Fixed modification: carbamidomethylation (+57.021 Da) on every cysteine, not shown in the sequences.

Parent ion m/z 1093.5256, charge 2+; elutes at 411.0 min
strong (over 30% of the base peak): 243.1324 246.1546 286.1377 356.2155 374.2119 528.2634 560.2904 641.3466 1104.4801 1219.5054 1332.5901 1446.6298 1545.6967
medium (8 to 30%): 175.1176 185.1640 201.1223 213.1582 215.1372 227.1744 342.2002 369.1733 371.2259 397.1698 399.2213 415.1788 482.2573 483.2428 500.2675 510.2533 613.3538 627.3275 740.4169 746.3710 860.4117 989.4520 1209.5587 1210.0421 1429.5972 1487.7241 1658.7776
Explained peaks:
- y1 +R, 175.1176
- y2 +A, 246.1546
- y3 +Q, 374.2119
- y4 +W, 560.2904
- y5 +W, 746.3710
- y6 +N, 860.4117
- y7 +E, 989.4520
- y8 +D, 1104.4801
- y9 +D, 1219.5054
- y10 +L, 1332.5901
- y11 +N, 1446.6298
- y12 +V, 1545.6967
- y13 +I, 1658.7776
- b3 +GDI, 286.1377
- b4 +L, 399.2213
- b5 +E, 528.2634
- b6 +I, 641.3466
- b7 +V, 740.4169
- y11-NH3, 1429.5972
- b5-H2O, 510.2533
- a4, 371.2259
- a5, 500.2675
- a6, 613.3538
- int(IV-CO), 185.1640
- int(IV), 213.1582
- int(LE-CO), 215.1372
- int(IL), 227.1744
- int(LE), 243.1324
- int(DIL), 342.2002
- int(ILE), 356.2155
Best match: GDILEIVNLDDENWWQAR
How sure: 99%
Lower-ranked matches: nothing close
Mods: none
Calculated monoisotopic mass: 2185.0440 Da
Error: -3.4 ppm
Backbone bonds with an ion: 15 of 17
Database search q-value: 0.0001
Neutral mass: 2185.037 Da
Residues whose order the peaks leave open: G1-I3

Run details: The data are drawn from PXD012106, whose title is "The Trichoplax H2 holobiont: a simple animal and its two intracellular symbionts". Species of origin: Trichoplax sp. H2. Conditions of this sample: material: whole animals. The enzyme used for digestion was trypsin. Spectra were acquired by HCD fragmentation; the instrument was Q Exactive.